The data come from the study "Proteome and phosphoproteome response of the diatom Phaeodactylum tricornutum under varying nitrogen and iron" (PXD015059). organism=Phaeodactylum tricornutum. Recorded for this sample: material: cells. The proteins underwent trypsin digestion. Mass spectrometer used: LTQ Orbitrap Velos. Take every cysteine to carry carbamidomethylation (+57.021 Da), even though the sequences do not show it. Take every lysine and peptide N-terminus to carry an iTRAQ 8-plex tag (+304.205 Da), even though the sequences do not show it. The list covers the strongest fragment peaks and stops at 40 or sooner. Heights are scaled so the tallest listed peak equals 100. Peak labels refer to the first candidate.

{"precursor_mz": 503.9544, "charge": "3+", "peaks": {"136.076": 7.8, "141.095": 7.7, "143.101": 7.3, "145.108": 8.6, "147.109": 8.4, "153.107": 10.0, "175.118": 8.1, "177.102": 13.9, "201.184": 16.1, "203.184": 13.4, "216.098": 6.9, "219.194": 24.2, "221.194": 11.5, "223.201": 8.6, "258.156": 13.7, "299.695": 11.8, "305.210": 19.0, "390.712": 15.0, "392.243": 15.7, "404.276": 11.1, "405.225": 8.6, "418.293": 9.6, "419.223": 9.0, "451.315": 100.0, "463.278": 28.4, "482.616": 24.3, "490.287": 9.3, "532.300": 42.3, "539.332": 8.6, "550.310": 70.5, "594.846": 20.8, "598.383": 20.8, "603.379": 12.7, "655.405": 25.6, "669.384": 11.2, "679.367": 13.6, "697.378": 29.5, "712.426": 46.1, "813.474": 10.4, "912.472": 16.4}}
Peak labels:
  216.098 int(TGG)
  299.695 y2^2
  305.210 cleaved tag
  392.243 b1
  451.315 y1
  463.278 b2
  532.300 b3-H2O
  550.310 b3
  598.383 y2
  655.405 y3
  669.384 a4
  679.367 b4-H2O
  697.378 b4
  712.426 y4
  813.474 y5
  912.472 b7
Candidate sequences:
1. SASFTGGFK - 99%
Mods: only the fixed ones; Formula: C55[13C]14H108N16[15N]2O19; Error: -2.3 ppm; Matched intensity: 62%